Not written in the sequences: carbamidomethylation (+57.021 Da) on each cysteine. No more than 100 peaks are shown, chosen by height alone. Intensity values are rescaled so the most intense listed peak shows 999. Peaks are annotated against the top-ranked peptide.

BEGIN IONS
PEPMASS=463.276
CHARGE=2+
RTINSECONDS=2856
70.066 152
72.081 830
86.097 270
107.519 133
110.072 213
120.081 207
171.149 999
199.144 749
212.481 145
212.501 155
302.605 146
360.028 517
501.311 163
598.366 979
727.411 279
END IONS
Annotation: 501.311 y5, 598.366 y6 +P, 727.411 y7 +E, 199.144 b2 +VV, 171.149 a2, 70.066 immonium P, 72.081 immonium V, 86.097 immonium L/I
Top candidate: VVEPGGLVR (90%)
Formula: C41H72N12O12 | Cleavages seen: 3 of 8 | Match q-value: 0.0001 | Neutral mass: 924.537 Da

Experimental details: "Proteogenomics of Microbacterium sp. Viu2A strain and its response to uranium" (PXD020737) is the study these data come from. The sample comes from Microbacterium sp. Experimental condition: strain: Viu2A. Enzyme: trypsin. What were the spectra measured on? Q Exactive HF.